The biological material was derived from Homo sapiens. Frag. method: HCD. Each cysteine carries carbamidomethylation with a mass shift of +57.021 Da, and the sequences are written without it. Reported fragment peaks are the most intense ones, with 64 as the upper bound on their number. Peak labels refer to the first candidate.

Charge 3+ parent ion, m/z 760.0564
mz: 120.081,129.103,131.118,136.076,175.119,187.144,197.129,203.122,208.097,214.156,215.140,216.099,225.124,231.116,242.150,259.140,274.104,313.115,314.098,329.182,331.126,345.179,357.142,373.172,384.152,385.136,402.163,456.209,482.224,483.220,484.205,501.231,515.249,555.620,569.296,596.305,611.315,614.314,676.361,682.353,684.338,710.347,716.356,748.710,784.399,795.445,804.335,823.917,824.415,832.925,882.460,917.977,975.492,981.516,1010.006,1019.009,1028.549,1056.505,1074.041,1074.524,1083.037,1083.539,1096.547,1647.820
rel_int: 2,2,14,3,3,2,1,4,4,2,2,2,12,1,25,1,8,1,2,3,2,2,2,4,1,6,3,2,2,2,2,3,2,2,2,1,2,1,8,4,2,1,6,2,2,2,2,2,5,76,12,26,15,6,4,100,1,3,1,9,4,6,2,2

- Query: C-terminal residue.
  The residue is arginine (R).

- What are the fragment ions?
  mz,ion
120.081,immonium F
175.119,y1
197.129,int. VP
214.156,a2
216.099,int. QS
225.124,b2-NH3
242.150,b2
259.140,y2-NH3
274.104,int. SDA
313.115,int. QSD-H2O
329.182,b3
331.126,int. QSD
373.172,int. SDAV
402.163,int. QSDA
515.249,b5
596.305,b6-H2O
611.315,y5
614.314,b6
676.361,y11^2
682.353,y6
684.338,int. PSEVRD
784.399,y13^2
795.445,y7
823.917,y14-H2O^2
824.415,y14-NH3^2
832.925,y14^2
882.460,y15^2
917.977,y16^2
975.492,y17^2
981.516,y8
1010.006,y18-H2O^2
1019.009,y18^2
1074.041,y19-H2O^2
1074.524,y19-NH3^2
1083.037,y19^2
1083.539,y19^2 iso1
1096.547,y9
1647.820,y14-NH3

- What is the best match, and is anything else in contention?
  IQSDAVPSEVRDWLASTFTR - very high, 99%